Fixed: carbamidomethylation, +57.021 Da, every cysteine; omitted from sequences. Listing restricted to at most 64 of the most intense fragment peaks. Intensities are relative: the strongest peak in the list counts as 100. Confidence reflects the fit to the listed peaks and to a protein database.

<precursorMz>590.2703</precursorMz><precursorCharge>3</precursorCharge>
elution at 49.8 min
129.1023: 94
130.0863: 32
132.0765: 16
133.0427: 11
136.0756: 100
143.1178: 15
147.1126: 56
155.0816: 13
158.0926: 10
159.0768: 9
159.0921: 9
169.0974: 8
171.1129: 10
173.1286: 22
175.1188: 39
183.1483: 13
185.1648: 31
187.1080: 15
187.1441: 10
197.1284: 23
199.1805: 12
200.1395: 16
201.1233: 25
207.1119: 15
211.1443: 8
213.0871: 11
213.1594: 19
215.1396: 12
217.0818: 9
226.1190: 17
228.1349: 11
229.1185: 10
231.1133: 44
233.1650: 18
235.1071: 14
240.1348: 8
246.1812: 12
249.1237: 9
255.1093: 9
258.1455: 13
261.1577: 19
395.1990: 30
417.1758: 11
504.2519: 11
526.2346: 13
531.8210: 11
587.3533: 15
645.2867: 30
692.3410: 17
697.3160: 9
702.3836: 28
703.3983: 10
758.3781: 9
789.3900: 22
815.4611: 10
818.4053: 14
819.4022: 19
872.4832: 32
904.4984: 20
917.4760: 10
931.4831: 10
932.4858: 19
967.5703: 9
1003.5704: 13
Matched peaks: y1-H2O = 129.10, y1 = 147.11, y1-NH3 = 130.09, imm. C(cam) = 133.04
Best match: NCDFSFTGLQHVTDK
Conf.: 60%
Measured neutral mass: 1767.789 Da

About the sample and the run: The sample was obtained from Homo sapiens. The sample: strain: RT-112; material: cultured cells; genotype: empty vector control; health: urothelial carcinoma; medium: DMEM GlutaMAX with 10% fetal calf serum. Digestion protease: trypsin. Spectra were acquired by HCD fragmentation; the instrument was Q Exactive.